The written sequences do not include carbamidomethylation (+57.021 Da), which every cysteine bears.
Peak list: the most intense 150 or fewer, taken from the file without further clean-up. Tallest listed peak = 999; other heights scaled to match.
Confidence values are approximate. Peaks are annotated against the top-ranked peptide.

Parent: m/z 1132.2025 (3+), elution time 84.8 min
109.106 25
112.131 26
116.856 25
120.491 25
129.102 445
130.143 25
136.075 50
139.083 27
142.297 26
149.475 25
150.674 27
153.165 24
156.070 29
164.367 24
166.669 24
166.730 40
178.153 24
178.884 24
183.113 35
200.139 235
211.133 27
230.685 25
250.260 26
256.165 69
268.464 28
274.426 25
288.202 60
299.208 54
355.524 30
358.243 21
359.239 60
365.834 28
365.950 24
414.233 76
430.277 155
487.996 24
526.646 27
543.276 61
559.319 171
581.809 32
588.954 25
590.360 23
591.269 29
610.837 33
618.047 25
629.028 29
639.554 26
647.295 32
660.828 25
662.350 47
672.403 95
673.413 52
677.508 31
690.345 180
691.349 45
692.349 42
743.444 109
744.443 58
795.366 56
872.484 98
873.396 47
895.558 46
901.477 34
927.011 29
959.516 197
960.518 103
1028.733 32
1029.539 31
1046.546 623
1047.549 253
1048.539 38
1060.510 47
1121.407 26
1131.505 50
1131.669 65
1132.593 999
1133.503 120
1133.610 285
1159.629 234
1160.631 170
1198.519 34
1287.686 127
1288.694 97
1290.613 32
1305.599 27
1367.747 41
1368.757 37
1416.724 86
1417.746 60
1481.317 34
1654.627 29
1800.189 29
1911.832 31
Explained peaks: y10 1046.55, y10 M+1 1047.55, b2 200.14, y11 1159.63, y9 959.52, b6 690.35, y5 559.32, y11 M+1 1160.63, y4 430.28, y12 1287.69, y7 743.44, y9 M+1 960.52, y8 872.48, y12 M+1 1288.69, y6 672.40, y13 1416.72, b4 414.23, b5 543.28, y3 359.24, y2 288.20, y7 M+1 744.44, b3 299.21, Imm-Y 136.08, a6 662.35, b9 1060.51, b6 M+1 691.35, b2-NH3 183.11
Peptide candidates:
1. AKVDEFPLCGHMVSDEYEQLSSEALEAARI: 99%
Calculated mass: 3393.5857 Da; Precursor error: -0.0 ppm; Organism: Homo sapiens; Measured neutral mass: 3393.586 Da; Residues the ladder does not order: A1-K2, P7-C9, G10-Y17, R29-I30

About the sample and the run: Organism(s): Homo sapiens. The sample: clinical group: histologically normal; time: adult; material: CD8+ T cells; extract: basic reversed-phase peptide fractionation; method: basic reversed-phase fractionation, LTQ Orbitrap Velos; fraction: 19. Tandem mass spectra were obtained by HCD.